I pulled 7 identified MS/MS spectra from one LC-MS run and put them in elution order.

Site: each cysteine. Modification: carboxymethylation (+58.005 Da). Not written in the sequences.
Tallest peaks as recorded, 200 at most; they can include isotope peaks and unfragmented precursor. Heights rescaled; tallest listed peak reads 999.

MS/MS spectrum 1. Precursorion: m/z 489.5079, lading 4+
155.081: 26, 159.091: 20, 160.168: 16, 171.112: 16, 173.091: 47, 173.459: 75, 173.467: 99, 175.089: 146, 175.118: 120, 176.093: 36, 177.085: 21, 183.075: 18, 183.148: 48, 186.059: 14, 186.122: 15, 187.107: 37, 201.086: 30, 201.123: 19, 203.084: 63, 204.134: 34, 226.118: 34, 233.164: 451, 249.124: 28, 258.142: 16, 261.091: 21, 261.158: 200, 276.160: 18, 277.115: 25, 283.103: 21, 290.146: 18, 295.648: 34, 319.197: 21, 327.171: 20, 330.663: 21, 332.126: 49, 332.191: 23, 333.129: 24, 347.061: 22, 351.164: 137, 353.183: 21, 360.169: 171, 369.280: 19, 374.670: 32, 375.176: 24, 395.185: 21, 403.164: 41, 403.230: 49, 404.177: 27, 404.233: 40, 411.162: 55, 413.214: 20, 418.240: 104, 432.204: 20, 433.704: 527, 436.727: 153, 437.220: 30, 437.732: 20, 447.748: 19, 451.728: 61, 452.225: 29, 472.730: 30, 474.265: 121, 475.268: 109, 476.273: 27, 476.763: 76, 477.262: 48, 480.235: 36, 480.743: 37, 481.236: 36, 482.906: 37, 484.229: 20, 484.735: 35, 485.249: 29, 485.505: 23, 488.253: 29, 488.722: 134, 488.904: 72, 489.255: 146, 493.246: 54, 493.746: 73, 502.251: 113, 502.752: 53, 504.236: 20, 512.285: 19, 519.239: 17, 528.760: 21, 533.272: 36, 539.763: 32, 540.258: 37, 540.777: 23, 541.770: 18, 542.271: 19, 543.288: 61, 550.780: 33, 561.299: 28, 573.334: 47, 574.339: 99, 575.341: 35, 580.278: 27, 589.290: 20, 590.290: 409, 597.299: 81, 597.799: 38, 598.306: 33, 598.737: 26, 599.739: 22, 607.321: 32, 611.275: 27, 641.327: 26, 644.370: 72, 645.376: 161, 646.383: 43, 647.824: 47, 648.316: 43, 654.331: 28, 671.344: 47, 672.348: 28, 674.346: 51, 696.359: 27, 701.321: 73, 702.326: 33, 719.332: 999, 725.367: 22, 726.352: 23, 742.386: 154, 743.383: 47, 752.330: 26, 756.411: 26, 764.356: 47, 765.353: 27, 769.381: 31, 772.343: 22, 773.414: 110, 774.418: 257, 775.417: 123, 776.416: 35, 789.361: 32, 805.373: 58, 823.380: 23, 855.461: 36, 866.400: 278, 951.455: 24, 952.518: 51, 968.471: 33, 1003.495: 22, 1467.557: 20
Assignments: y7 at 742.39 | b9²⁺ at 502.25 | y9²⁺ at 476.76 | y5 at 543.29 | b8²⁺ at 451.73 | b9-H2O²⁺ at 493.25 | b9²⁺ 13C at 502.75 | y9 at 952.52 | y9²⁺ 13C at 477.26 | y6 at 671.34 | y7 13C at 743.38 | y8 at 855.46 | b10²⁺ at 550.78 | b11²⁺ at 607.32 | b7 at 789.36 | parent-NH3⁴⁺ at 485.25 | y6 13C at 672.35 | b7-NH3 at 772.34 | b9 at 1003.50 | y3 at 319.20 | b7²⁺ at 395.19 | b6²⁺ at 330.66 | y6-H2O²⁺ at 327.17 | b5 at 589.29 | b10-H2O²⁺ 13C at 542.27 | b10-H2O²⁺ at 541.77 | b2 at 186.12
Best candidate: KGHHEAELTPLAQSHATK (prob. 0.90)
Precursor error: +0.2 ppm; Backbone bonds with an ion: 11 of 17

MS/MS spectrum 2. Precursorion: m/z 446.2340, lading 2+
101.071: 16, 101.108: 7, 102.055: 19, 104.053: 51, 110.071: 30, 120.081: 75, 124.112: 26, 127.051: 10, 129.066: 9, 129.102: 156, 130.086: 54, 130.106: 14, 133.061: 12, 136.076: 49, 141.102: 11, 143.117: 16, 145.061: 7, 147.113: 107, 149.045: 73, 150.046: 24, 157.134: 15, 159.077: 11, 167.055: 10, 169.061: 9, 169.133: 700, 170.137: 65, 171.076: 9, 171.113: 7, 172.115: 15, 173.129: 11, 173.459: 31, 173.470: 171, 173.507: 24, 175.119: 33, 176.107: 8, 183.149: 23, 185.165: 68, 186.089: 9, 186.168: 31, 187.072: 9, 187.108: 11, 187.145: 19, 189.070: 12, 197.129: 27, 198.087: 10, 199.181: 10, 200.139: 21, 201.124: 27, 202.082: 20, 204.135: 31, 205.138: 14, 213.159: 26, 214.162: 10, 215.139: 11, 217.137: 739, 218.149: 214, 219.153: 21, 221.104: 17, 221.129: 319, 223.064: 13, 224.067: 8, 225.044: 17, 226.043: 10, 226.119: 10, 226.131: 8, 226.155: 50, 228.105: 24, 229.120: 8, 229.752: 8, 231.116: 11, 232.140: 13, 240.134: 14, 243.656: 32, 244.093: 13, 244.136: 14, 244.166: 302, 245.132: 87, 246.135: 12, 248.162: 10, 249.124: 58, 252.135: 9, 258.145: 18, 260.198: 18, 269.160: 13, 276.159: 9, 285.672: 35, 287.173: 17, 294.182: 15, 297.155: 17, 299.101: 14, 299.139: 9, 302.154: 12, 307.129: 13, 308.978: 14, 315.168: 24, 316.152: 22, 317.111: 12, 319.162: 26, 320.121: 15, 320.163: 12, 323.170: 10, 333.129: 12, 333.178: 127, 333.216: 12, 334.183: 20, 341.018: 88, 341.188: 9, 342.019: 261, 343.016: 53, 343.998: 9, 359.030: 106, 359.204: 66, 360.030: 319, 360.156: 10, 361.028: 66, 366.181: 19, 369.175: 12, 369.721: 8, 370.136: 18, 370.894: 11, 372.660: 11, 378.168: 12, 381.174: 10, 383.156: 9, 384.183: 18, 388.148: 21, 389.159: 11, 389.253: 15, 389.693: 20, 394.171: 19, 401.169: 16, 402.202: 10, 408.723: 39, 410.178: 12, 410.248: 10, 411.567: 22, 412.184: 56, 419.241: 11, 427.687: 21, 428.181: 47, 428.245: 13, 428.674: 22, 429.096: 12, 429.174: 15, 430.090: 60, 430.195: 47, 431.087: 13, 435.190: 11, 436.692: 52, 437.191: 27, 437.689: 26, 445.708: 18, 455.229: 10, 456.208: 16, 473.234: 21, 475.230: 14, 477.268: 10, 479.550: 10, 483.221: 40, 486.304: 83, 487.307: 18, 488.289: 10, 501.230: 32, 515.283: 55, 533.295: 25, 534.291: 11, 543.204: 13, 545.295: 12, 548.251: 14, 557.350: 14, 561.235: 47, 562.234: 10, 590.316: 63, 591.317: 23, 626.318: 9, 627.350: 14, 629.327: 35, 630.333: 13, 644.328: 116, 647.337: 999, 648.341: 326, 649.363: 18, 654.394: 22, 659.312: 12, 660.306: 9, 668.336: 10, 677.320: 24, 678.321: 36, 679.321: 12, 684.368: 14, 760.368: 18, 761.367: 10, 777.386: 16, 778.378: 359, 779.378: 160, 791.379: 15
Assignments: y7 at 647.34 | a2 at 217.14 | y8 at 778.38 | y7 13C at 648.34 | y2 at 218.15 | y8 13C at 779.38 | y1-H2O at 129.10 | y3 at 333.18 | y1 at 147.11 | b2 at 245.13 | y6 at 590.32 | y5-H2O at 515.28 | y1-NH3 at 130.09 | imm(M) at 104.05 | y7-H2O at 629.33 | y2-NH3 at 201.12 | y5 at 533.30 | y3-H2O at 315.17 | y6 13C at 591.32 | y3-NH3 at 316.15 | y2 13C at 219.15 | y2-H2O at 200.14 | y3 13C at 334.18 | y8²⁺ at 389.69 | int. GGS at 202.08 | y5-H2O²⁺ at 258.15 | y8-H2O at 760.37 | y1-H2O 13C at 130.11 | y7-H2O 13C at 630.33 | y4-H2O at 428.25 | b3 at 302.15 | b2 13C at 246.14 | y8-NH3²⁺ at 381.17 | y8-H2O 13C at 761.37 | imm(K) at 101.11
Best candidate: IMGGSLDAK (prob. 0.99)
Precursor error: +0.3 ppm; Backbone bonds with an ion: 7 of 8
Probably mixed in: VNNKDLPAPITR (3+, m/z 446.59): y1 at 175.12 | y3 at 389.25 | y4 at 486.30 | y6 at 654.39 | b6 at 684.37

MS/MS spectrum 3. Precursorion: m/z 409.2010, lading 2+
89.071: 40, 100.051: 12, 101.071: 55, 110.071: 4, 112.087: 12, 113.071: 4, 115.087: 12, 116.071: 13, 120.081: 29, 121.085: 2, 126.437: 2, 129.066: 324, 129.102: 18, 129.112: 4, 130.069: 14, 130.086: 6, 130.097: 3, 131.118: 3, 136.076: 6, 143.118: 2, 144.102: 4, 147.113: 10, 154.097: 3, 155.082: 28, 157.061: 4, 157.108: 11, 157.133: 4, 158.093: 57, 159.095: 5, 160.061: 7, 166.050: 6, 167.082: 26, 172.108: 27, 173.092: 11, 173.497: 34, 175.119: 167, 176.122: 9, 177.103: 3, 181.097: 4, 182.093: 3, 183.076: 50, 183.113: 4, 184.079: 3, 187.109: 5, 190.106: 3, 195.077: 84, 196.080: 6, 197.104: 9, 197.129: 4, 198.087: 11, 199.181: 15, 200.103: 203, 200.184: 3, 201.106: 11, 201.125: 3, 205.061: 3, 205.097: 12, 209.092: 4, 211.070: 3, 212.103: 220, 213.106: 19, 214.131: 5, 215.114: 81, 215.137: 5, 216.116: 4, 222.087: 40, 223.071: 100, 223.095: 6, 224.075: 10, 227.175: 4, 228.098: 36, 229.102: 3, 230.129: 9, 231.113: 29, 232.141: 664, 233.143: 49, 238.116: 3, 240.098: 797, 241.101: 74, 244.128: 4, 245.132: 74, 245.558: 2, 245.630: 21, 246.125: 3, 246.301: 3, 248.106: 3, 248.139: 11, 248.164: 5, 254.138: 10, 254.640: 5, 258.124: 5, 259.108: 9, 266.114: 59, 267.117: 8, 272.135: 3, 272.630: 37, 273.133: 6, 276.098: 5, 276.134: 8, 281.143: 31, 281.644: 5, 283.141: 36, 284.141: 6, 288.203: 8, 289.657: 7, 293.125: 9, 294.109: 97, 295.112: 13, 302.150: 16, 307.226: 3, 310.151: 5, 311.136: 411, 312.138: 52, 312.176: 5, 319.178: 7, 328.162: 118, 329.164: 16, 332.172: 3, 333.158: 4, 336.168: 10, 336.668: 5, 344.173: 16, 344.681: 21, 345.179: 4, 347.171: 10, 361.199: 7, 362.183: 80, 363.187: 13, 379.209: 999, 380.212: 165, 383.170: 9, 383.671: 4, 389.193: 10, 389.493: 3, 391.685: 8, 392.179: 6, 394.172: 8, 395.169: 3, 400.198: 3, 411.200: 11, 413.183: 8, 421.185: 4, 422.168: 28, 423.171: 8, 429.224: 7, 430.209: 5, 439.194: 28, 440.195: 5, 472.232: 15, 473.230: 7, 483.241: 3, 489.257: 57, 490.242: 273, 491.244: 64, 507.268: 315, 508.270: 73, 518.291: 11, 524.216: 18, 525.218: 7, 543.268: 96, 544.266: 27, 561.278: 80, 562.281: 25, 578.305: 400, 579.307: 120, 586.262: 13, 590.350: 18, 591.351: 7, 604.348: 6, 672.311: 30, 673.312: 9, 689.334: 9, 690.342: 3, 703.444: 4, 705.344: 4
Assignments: y3 at 379.21 | b2 at 240.10 | y2 at 232.14 | b3 at 311.14 | y5 at 578.31 | y4 at 507.27 | y4-NH3 at 490.24 | a2 at 212.10 | int. QA at 200.10 | y1 at 175.12 | y3 13C at 380.21 | y5 13C at 579.31 | int. QAQ at 328.16 | b2-NH3 at 223.07 | b3-NH3 at 294.11 | y2-NH3 at 215.11 | y5-NH3 at 561.28 | y3-NH3 at 362.18 | b2 13C at 241.10 | y4 13C at 508.27 | y4-NH3 13C at 491.24 | y1-NH3 at 158.09 | y4-H2O at 489.26 | imm(Q) at 101.07 | b3 13C at 312.14 | y2 13C at 233.14 | b2-H2O at 222.09 | a3 at 283.14 | y5-NH3²⁺ at 281.14 | imm(F) at 120.08 | b4-NH3 at 422.17 | b4 at 439.19 | int. QA-CO at 172.11 | y5-NH3 13C at 562.28 | a2 13C at 213.11 | int. QAQ 13C at 329.16 | y3-NH3 13C at 363.19 | b5 at 586.26 | b3-NH3 13C at 295.11 | int. FG at 205.10 | imm(R-NH3) at 112.09 | int. QF-CO at 248.14 | int. QA 13C at 201.11 | y1-H2O at 157.11 | a4 at 411.20 | int. AQF at 347.17 | y4²⁺ at 254.14 | b2-NH3 13C at 224.08 | b3-H2O at 293.13 | y1 13C at 176.12 | y6-NH3 at 689.33 | b4-NH3 13C at 423.17 | int. QF at 276.13 | y5²⁺ at 289.66 | y3-H2O at 361.20 | a3 13C at 284.14 | y1-NH3 13C at 159.10 | y2-H2O at 214.13 | y5-NH3²⁺ 13C at 281.64 | b4 13C at 440.20 | y4²⁺ 13C at 254.64 | imm(R) at 129.11 | int. QFG at 333.16 | b4-H2O at 421.19 | y2-NH3 13C at 216.12 | parent-H2O²⁺ at 400.20 | y6-NH3 13C at 690.34 | int. FG-CO at 177.10 | imm(F) 13C at 121.09
Best candidate: [Gln->pyro-Glu]-QQAQFGR (prob. 0.99)
Precursor error: -0.5 ppm; Backbone bonds with an ion: 5 of 6

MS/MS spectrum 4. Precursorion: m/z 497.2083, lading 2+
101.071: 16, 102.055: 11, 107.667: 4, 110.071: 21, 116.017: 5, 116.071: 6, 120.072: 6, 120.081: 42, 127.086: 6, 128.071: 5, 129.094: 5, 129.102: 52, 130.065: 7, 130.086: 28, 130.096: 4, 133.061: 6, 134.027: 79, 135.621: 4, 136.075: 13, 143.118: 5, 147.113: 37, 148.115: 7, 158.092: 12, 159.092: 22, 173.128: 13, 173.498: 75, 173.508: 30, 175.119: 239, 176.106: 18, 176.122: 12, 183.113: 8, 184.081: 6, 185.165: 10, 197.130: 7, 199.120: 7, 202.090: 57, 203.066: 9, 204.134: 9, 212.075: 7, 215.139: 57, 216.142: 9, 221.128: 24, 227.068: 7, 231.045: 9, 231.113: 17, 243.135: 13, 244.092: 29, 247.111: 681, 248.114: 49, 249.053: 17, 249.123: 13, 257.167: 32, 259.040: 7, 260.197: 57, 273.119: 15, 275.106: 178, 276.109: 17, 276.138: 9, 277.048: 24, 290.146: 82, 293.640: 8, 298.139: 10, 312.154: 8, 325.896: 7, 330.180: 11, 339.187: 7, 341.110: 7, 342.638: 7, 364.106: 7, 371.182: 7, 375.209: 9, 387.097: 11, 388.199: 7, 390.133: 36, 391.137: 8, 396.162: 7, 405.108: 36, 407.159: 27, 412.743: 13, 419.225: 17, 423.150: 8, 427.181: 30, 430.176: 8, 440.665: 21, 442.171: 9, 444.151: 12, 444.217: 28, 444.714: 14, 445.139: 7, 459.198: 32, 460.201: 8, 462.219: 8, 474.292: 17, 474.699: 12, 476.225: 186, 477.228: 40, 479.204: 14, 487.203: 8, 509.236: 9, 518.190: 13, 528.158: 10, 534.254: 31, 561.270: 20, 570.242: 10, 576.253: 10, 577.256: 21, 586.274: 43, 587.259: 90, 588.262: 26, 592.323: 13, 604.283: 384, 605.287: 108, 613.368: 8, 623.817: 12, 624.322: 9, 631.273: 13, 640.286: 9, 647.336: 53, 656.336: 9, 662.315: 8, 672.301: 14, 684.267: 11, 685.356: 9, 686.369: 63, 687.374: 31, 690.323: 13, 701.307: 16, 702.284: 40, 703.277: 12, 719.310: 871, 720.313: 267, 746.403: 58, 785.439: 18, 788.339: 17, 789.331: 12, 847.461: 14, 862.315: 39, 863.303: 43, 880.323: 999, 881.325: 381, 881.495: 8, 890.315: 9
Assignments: y6 at 880.32 | y5 at 719.31 | a2 at 247.11 | y4 at 604.28 | y6 13C at 881.33 | y5 13C at 720.31 | y1 at 175.12 | y3 at 476.23 | b2 at 275.11 | y4 13C at 605.29 | y4-NH3 at 587.26 | y2 at 290.15 | a2 13C at 248.11 | y4-H2O at 586.27 | y6-NH3 at 863.30 | y3 13C at 477.23 | y5-NH3 at 702.28 | y6-H2O at 862.32 | int. CDQ at 405.11 | b3 at 390.13 | y3-NH3 at 459.20 | int. DQ at 244.09 | y4-NH3 13C at 588.26 | int. CD at 277.05 | imm(W) at 159.09 | y6²⁺ at 440.67 | b2 13C at 276.11 | int. CD-CO at 249.05 | imm(Q) at 101.07 | y2-NH3 at 273.12 | b4 at 518.19 | y1 13C at 176.12 | y1-NH3 at 158.09 | y3-NH3 13C at 460.20 | b3 13C at 391.14 | y4-H2O²⁺ at 293.64
Best candidate: ICDQWDR (prob. 0.99)
Precursor error: -0.1 ppm; Backbone bonds with an ion: 6 of 6; Species: Sus scrofa

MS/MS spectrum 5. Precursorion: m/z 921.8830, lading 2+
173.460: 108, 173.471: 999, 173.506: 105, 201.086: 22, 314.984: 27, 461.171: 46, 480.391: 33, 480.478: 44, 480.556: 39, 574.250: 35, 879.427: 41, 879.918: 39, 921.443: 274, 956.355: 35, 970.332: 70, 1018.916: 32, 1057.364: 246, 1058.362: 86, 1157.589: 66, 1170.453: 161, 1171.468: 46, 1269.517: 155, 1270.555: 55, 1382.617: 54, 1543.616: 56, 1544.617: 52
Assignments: y9 at 1057.36 | y10 at 1170.45 | y11 at 1269.52 | y9 13C at 1058.36 | y8 at 970.33 | y13 at 1543.62 | y13 13C at 1544.62 | b4 at 461.17 | b5 at 574.25 | b2 at 201.09
Best candidate: EAVCIVLSDDTCSDEK (prob. 0.90)
Precursor error: -1.8 ppm; Backbone bonds with an ion: 7 of 15

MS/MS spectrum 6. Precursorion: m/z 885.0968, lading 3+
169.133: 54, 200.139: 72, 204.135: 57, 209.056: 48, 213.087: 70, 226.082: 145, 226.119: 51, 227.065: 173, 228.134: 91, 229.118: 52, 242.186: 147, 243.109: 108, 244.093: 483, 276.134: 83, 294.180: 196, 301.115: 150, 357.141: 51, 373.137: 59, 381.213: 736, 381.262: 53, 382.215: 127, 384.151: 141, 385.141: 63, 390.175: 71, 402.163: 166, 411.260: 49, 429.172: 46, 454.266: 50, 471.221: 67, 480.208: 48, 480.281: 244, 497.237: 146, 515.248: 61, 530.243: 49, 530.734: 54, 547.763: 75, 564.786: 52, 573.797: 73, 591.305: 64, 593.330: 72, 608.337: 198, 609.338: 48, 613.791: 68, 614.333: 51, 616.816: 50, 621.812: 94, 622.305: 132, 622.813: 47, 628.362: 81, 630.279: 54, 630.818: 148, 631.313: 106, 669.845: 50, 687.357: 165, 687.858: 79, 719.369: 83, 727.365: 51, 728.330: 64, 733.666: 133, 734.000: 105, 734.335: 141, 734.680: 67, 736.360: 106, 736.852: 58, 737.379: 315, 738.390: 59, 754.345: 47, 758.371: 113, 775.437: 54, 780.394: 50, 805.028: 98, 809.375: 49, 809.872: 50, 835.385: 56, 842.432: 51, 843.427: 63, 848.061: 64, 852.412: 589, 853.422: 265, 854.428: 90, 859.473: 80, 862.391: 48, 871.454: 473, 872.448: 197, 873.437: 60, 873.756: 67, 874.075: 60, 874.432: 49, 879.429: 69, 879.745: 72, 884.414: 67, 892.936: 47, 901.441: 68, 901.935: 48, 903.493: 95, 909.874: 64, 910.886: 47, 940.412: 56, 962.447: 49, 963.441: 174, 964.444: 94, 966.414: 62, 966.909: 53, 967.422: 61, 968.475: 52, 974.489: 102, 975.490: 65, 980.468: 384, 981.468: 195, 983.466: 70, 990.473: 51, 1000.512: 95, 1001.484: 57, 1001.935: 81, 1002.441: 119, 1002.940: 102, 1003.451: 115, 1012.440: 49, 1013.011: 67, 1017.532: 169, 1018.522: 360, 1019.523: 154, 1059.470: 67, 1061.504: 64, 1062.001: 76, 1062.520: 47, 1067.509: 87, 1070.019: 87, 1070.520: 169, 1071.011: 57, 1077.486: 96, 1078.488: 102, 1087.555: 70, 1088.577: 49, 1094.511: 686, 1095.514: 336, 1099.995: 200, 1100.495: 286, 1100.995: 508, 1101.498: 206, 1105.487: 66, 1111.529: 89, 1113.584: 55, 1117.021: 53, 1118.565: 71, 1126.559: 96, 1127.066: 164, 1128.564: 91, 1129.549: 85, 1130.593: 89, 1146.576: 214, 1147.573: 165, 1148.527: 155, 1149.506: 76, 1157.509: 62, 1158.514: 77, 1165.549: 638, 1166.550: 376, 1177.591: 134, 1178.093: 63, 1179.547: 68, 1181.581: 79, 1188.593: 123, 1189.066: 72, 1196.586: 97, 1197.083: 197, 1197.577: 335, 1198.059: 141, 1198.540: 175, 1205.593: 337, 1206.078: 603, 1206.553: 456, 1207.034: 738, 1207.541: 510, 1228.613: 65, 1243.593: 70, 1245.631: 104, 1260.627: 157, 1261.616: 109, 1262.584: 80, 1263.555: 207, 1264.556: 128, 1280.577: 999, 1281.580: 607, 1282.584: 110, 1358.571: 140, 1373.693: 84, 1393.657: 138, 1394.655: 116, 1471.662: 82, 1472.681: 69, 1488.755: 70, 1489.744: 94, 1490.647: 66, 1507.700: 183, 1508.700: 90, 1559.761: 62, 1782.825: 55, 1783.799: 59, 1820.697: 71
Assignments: y11 at 1280.58 | y3 at 381.21 | y9 at 1094.51 | y10 at 1165.55 | y11 13C at 1281.58 | y7 at 852.41 | b2 at 244.09 | b8 at 871.45 | y8 at 980.47 | y10 13C at 1166.55 | b9 at 1018.52 | y21²⁺ at 1205.59 | y9 13C at 1095.51 | y21-NH3²⁺ 13C at 1197.58 | y6 at 737.38 | y7 13C at 853.42 | y4 at 480.28 | b10 at 1146.58 | y11-NH3 at 1263.56 | y5 at 608.34 | y21-NH3²⁺ at 1197.08 | y2 at 294.18 | y8 13C at 981.47 | y13 at 1507.70 | y8-NH3 at 963.44 | b2-NH3 at 227.07 | y18²⁺ 13C at 1070.52 | b4 at 402.16 | b12²⁺ at 687.36 | b10 13C at 1147.57 | y19²⁺ 13C at 1127.07 | b11 at 1260.63 | y10-NH3 at 1148.53 | b9 13C at 1019.52 | b3 at 301.12 | b11²⁺ at 630.82 | int. KI at 242.19 | b5-H2O at 497.24 | b2-H2O at 226.08 | b4-H2O at 384.15 | y12 at 1393.66 | b11-NH3²⁺ at 622.31 | y11-NH3 13C at 1264.56 | y3 13C at 382.22 | y12 13C at 1394.66 | b7 at 758.37 | y11 13C2 at 1282.58 | int. QN at 243.11 | b13-NH3²⁺ at 736.36 | b19-H2O²⁺ at 1078.49 | y21-H2O²⁺ at 1196.59 | y19²⁺ at 1126.56 | y9-NH3 at 1077.49 | b9-H2O at 1000.51 | b11-H2O²⁺ at 621.81 | y8-NH3 13C at 964.44 | b10-H2O at 1128.56 | int. NL at 228.13 | y13 13C at 1508.70 | y7 13C2 at 854.43 | y18²⁺ at 1070.02 | b10-NH3 at 1129.55 | b12 at 1373.69 | y6-H2O at 719.37 | int. FQ at 276.13 | y11-H2O at 1262.58 | b12²⁺ 13C at 687.86 | y18-NH3²⁺ 13C at 1062.00 | y9²⁺ at 547.76 | b10²⁺ at 573.80 | int. NL-CO at 200.14 | int. FQN at 390.18 | b11-NH3 at 1243.59 | b13 at 1488.76 | parent-NH3³⁺ at 879.43 | b16²⁺ at 901.44 | int. QNLD at 471.22 | y18-NH3²⁺ at 1061.50 | y5-NH3 at 591.31 | b4-NH3 at 385.14 | b14 at 1559.76 | b5 at 515.25 | int. QDE at 373.14 | b9-NH3 at 1001.48 | y7-NH3 at 835.39 | y15 at 1782.83 | b6 at 630.28 | b10-H2O²⁺ at 564.79 | int. ID at 229.12 | y14-H2O²⁺ 13C at 809.87 | b14²⁺ at 780.39 | y14-H2O²⁺ at 809.38 | y8-H2O at 962.45 | y5 13C at 609.34 | b16²⁺ 13C at 901.94 | b16-NH3²⁺ at 892.94 | y13²⁺ at 754.35 | int. DANQ at 429.17
Best candidate: DQGTIDKIFQNLDANQDEQVSFK (prob. 0.99)
Precursor error: +0.7 ppm; Backbone bonds with an ion: 20 of 22; Species: Sus scrofa

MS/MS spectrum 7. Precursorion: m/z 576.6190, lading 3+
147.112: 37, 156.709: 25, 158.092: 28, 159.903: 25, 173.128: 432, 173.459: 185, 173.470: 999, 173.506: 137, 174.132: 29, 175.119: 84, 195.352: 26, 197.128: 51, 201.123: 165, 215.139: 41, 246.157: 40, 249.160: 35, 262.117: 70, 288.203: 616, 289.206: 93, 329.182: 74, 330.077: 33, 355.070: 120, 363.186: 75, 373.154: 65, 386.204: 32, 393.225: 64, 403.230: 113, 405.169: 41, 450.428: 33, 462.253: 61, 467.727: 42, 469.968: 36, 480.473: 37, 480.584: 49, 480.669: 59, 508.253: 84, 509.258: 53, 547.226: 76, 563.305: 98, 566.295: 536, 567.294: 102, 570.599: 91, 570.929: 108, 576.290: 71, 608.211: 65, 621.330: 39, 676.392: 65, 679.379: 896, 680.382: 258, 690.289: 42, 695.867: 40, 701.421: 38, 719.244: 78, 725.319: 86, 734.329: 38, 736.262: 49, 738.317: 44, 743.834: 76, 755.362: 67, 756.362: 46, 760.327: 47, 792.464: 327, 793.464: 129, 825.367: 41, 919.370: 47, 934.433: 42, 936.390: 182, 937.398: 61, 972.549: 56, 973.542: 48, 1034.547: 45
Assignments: y5 at 679.38 | y2 at 288.20 | y4 at 566.30 | a2 at 173.13 | y6 at 792.46 | y5 13C at 680.38 | b8 at 936.39 | b2 at 201.12 | y6 13C at 793.46 | y3 at 403.23 | y4 13C at 567.29 | y2 13C at 289.21 | y1 at 175.12 | b3 at 329.18 | int. FN at 262.12 | y12-H2O²⁺ at 755.36 | b8 13C at 937.40 | b8-NH3 at 919.37 | b4 at 386.20 | y1-NH3 at 158.09
Best candidate: TVQGCFNQLLYDIR (prob. 0.99)
Precursor error: +0.2 ppm; Backbone bonds with an ion: 9 of 13

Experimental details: The sample originates from Sus scrofa. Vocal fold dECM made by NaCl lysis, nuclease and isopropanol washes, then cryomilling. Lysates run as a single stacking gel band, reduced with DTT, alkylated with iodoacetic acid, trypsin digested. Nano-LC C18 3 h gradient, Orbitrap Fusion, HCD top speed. Sample details: material: vocal fold; treatment: native (not decellularized). The protein sample was treated with trypsin for digestion. Spectra were acquired on Orbitrap Fusion.